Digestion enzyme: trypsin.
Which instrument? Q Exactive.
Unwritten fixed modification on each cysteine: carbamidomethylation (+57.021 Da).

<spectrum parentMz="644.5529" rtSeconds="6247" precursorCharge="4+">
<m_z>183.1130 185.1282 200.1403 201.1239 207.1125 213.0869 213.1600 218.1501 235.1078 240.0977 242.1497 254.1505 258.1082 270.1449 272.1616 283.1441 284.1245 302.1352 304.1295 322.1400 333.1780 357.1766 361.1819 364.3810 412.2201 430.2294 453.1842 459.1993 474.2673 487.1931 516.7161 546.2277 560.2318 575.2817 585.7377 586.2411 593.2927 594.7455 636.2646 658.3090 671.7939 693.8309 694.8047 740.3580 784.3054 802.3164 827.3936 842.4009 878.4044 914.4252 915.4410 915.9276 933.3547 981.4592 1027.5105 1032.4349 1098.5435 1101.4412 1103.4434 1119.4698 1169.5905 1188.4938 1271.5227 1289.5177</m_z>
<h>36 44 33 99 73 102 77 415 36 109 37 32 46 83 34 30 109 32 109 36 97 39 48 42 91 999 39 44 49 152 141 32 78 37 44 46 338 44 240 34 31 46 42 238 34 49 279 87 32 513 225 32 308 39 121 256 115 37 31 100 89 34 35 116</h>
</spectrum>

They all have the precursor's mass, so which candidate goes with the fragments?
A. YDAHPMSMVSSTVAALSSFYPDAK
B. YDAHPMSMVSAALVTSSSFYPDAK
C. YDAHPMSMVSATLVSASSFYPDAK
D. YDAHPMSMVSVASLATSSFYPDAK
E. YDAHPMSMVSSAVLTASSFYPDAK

Answer: A
Matched ions (b and y): 17 for A, 14 for B, 14 for C, 14 for D and 14 for E.

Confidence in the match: 99%
Matched peaks:
218.1501,y2
333.1780,y3
430.2294,y4
593.2927,y5
740.3580,y6
827.3936,y7
914.4252,y8
1027.5105,y9
1098.5435,y10
1169.5905,y11
487.1931,b4
802.3164,b7
933.3547,b8
1032.4349,b9
516.7161,b9^2+
1119.4698,b10
560.2318,b10^2+
200.1403,y2-H2O
201.1239,y2-NH3
412.2201,y4-H2O
575.2817,y5-H2O
784.3054,b7-H2O
1101.4412,b10-H2O
1188.4938,b11-H2O
594.7455,b11-H2O^2+
1289.5177,b12-H2O
694.8047,b13-H2O^2+
322.1400,a3
459.1993,a4
185.1282,int AL
207.1125,int SF-CO
213.0869,int PD
235.1078,int SF
242.1497,int VAA
254.1505,int TVA-H2O
272.1616,int TVA
284.1245,int PDA